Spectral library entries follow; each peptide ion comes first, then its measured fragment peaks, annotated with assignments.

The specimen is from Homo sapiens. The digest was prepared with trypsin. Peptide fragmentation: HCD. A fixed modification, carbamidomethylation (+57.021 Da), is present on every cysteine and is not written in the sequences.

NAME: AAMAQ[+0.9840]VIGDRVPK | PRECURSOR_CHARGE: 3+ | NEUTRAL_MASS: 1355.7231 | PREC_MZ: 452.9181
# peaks
peak 110.072 12; peak 115.088 51 a2+; peak 120.082 18; peak 127.088 14
peak 129.103 21 y1-H2O+; peak 130.069 11; peak 130.087 8 y1-NH3+; peak 136.077 9
peak 140.144 6; peak 142.088 9; peak 143.083 39 b2+; peak 147.114 11 y1+
peak 155.119 14; peak 169.098 8; peak 171.813 7; peak 173.092 13
peak 175.091 20; peak 175.119 15; peak 185.166 7; peak 187.109 65
peak 199.181 15; peak 201.088 41; peak 201.124 13; peak 203.086 20
peak 217.311 8; peak 219.963 7; peak 226.158 7 y2-H2O+; peak 228.136 8
peak 244.166 23 y2+; peak 296.139 8; peak 300.158 13 int(AQ[+0.9840]V); peak 303.176 19
peak 322.189 12; peak 329.159 11 int(GDR); peak 332.129 38 int(MAQ[+0.9840]); peak 337.686 17
peak 392.741 17 y7++; peak 403.204 11; peak 409.218 11; peak 419.432 10
peak 435.276 16; peak 442.775 10; peak 454.977 17; peak 497.794 13 y9-H2O++
peak 506.794 16 y9++; peak 542.313 43 y10++; peak 564.316 15; peak 581.274 35
peak 605.345 20; peak 607.834 21 y11++; peak 623.316 13; peak 671.387 100 y6+
peak 676.415 17; peak 692.377 87; peak 694.355 47; peak 784.470 91 y7+
peak 793.422 21; peak 874.630 12; peak 883.545 36 y8+; peak 1013.573 12
peak 1083.624 13 y10+
Chance of being right: 0.99

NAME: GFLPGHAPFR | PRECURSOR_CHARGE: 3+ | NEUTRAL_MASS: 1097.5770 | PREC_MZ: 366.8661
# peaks
peak 110.072 37 imm(H); peak 118.154 3; peak 120.081 100 imm(F); peak 124.189 3
peak 126.980 3; peak 128.071 10; peak 129.102 5; peak 132.081 4
peak 136.076 6; peak 147.114 7; peak 155.081 6 int(PG); peak 157.438 4
peak 170.060 5; peak 175.119 10 y1+; peak 177.102 83 a2+; peak 179.178 5
peak 182.664 4; peak 182.843 4; peak 185.081 6; peak 195.087 7 int(GH)
peak 203.091 75; peak 205.098 11 b2+; peak 209.103 9 int(HA); peak 233.992 5
peak 239.781 4; peak 292.141 7 int(PGH); peak 314.172 49 y5++; peak 331.139 12
peak 342.683 13 y6++; peak 348.193 9; peak 363.182 6 int(PGHA); peak 391.209 49 y7++
peak 394.148 7; peak 419.242 53 y3+; peak 447.754 7 y8++; peak 490.276 55 y4+
peak 627.342 12 y5+; peak 684.360 35 y6+; peak 1137.586 8
Chance of being right: 0.99